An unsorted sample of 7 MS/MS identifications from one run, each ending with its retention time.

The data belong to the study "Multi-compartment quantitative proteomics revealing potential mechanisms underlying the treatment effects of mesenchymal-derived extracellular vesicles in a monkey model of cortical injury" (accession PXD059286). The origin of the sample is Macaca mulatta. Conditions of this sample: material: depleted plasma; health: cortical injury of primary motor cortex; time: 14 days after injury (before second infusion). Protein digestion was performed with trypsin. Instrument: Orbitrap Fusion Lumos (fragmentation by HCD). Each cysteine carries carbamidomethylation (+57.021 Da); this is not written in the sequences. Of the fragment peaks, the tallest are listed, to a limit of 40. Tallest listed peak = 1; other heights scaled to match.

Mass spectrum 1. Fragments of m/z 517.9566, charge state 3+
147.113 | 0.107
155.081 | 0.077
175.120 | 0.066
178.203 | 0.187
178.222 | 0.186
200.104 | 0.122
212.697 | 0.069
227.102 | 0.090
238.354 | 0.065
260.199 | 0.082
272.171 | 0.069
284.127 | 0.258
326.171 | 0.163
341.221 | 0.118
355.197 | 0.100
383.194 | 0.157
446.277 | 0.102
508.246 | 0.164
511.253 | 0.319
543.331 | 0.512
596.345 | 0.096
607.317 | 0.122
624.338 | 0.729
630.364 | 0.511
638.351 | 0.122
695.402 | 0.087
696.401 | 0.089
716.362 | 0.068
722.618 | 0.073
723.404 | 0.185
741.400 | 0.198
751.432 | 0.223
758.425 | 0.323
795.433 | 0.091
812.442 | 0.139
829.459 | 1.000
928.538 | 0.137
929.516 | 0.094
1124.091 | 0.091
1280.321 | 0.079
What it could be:
1. GPEVQLVAQSPWLK - firm
Identified fragments: {"147.113": "y1", "260.199": "y2", "446.277": "y3", "543.331": "y4", "272.171": "y4++", "630.364": "y5", "758.425": "y6", "829.459": "y7", "928.538": "y8", "155.081": "b2", "284.127": "b3", "383.194": "b4", "511.253": "b5", "624.338": "b6", "723.404": "b7", "741.400": "y6-NH3", "812.442": "y7-NH3", "607.317": "b6-NH3", "355.197": "a4", "596.345": "a6", "200.104": "int AQ", "227.102": "int PE", "326.171": "int PEV", "341.221": "int VQL"}
RT (min): 107.4

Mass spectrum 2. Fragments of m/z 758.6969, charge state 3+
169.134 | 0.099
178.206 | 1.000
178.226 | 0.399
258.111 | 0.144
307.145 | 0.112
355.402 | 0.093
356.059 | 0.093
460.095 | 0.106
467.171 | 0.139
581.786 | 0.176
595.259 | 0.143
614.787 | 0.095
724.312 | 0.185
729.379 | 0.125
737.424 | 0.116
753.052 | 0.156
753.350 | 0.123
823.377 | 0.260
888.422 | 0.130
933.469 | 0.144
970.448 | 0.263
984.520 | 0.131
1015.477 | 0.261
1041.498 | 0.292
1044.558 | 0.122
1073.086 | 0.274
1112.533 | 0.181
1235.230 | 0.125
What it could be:
1. EQLKGVMDNFAAFVEKCCK - firm
Identified fragments: {"307.145": "y2", "467.171": "y3", "595.259": "y4", "724.312": "y5", "823.377": "y6", "970.448": "y7", "1041.498": "y8", "1112.533": "y9", "258.111": "b2", "1015.477": "b9", "581.786": "b10++"}
RT (min): 106.2

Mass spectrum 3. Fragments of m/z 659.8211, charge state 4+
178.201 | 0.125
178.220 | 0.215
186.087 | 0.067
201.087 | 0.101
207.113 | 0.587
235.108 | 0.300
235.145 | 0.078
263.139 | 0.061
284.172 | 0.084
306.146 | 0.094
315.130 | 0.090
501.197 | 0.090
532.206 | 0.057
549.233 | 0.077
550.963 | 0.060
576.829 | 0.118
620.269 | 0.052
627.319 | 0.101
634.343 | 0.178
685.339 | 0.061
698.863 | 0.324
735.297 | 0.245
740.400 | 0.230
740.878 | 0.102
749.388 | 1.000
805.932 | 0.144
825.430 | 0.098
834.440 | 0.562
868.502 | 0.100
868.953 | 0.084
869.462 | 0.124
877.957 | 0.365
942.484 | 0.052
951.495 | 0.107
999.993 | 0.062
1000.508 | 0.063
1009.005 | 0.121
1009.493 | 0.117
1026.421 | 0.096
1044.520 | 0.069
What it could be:
1. AYAENADFSGLTEDNGLKLSNAAHK - firm
Identified fragments: {"284.172": "y2", "627.319": "y6", "740.400": "y7", "868.502": "y8", "576.829": "y11++", "634.343": "y12++", "698.863": "y13++", "749.388": "y14++", "805.932": "y15++", "834.440": "y16++", "877.957": "y17++", "951.495": "y18++", "1009.005": "y19++", "1044.520": "y20++", "235.108": "b2", "306.146": "b3", "549.233": "b5", "620.269": "b6", "735.297": "b7", "1026.421": "b10", "740.878": "y14-NH3++", "825.430": "y16-H2O++", "868.953": "y17-H2O++", "942.484": "y18-H2O++", "999.993": "y19-H2O++", "532.206": "b5-NH3", "207.113": "a2", "186.087": "int NA", "201.087": "int AE", "315.130": "int AEN", "869.462": "y17-H2O++ isotope"}
RT (min): 72.4

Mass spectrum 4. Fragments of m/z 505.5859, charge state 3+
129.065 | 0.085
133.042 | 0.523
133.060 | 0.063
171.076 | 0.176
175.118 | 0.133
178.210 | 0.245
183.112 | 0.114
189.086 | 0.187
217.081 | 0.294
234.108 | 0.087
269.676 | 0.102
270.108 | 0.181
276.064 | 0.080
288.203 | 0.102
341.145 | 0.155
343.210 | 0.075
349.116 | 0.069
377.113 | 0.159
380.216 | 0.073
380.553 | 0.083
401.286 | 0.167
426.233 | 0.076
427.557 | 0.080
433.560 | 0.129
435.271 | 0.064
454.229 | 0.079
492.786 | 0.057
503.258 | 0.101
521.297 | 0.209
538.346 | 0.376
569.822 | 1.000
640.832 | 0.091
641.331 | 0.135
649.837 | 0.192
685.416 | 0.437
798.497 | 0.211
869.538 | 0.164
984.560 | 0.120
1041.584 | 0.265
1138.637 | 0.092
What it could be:
1. TDCPGDALFHLLR - firm
Identified fragments: {"175.118": "y1", "288.203": "y2", "401.286": "y3", "538.346": "y4", "269.676": "y4++", "685.416": "y5", "343.210": "y5++", "798.497": "y6", "869.538": "y7", "435.271": "y7++", "984.560": "y8", "492.786": "y8++", "1041.584": "y9", "521.297": "y9++", "1138.637": "y10", "569.822": "y10++", "380.216": "y10+++", "649.837": "y11++", "433.560": "y11+++", "217.081": "b2", "377.113": "b3", "640.832": "y11-H2O++", "641.331": "y11-NH3++", "189.086": "a2", "349.116": "a3", "270.108": "int PGD", "276.064": "int DC", "341.145": "int PGDA", "454.229": "int PGDAL", "133.042": "C(cam) immonium", "380.553": "y10+++ isotope"}
RT (min): 113.9

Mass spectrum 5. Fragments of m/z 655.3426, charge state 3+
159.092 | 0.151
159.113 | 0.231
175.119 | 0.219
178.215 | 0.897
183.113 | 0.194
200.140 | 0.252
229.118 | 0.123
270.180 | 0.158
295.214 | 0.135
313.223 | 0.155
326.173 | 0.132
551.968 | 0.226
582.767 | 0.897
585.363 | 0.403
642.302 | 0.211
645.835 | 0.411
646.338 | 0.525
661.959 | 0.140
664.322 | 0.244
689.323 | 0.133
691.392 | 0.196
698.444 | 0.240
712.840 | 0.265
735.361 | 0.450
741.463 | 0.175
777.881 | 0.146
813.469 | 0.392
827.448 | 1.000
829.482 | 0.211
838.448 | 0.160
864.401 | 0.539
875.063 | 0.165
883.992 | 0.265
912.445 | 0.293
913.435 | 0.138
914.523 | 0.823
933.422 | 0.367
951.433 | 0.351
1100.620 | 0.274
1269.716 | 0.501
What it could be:
1. RYSAWAESVTDLPEVIK - firm
Identified fragments: {"585.363": "y5", "698.444": "y6", "813.469": "y7", "914.523": "y8", "1100.620": "y10", "664.322": "b5", "735.361": "b6", "864.401": "b7", "951.433": "b8", "933.422": "b8-H2O", "326.173": "int DLP", "159.092": "W immonium"}
RT (min): 108.6

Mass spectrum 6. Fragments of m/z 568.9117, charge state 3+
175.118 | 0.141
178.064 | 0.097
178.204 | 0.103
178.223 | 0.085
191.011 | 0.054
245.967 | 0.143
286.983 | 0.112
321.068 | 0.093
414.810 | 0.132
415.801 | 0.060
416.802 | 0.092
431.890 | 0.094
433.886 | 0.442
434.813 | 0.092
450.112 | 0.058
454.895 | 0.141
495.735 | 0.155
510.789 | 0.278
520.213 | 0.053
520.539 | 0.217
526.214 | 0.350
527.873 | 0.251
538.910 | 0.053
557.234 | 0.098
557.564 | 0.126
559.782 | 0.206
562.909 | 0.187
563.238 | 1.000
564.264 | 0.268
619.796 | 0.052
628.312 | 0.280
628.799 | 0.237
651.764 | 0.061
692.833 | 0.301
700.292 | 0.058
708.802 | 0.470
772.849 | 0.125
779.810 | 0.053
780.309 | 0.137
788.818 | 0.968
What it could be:
1. KCCEHGMRENPMR - firm
Identified fragments: {"175.118": "y1", "495.735": "y8++", "564.264": "y9++", "708.802": "y11++", "788.818": "y12++", "526.214": "y12+++", "651.764": "b10++", "700.292": "b11++", "779.810": "y12-H2O++", "780.309": "y12-NH3++", "562.909": "parent-H2O+++", "563.238": "parent-NH3+++", "321.068": "int CC", "450.112": "int CCE"}
RT (min): 22.7

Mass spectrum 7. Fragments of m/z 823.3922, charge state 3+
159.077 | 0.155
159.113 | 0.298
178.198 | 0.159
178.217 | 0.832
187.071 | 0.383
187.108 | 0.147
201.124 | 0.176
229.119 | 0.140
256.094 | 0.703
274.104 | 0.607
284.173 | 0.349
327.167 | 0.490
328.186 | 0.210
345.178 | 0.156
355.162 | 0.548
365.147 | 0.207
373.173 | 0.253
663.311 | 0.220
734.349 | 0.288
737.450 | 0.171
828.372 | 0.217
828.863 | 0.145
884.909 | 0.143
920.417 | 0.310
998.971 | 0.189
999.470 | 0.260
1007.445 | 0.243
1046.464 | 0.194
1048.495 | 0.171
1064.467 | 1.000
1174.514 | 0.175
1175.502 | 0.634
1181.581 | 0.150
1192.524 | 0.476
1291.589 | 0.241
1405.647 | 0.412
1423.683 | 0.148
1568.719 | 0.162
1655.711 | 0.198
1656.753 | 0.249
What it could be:
1. ADSVVDLLSYNVQGSGEATYDHK - firm
Identified fragments: {"284.173": "y2", "663.311": "y5", "734.349": "y6", "920.417": "y8", "1007.445": "y9", "1064.467": "y10", "1192.524": "y11", "1291.589": "y12", "1405.647": "y13", "1568.719": "y14", "1655.711": "y15", "828.372": "y15++", "884.909": "y16++", "998.971": "y18++", "1048.495": "y19++", "187.071": "b2", "274.104": "b3", "373.173": "b4", "1046.464": "y10-H2O", "1174.514": "y11-H2O", "1175.502": "y11-NH3", "256.094": "b3-H2O", "355.162": "b4-H2O", "159.077": "a2", "345.178": "a4", "159.113": "int SV-CO", "187.108": "int SV", "201.124": "int LS", "229.119": "int DL", "328.186": "int VDL", "365.147": "int SYN", "999.470": "y18++ isotope"}
RT (min): 102.9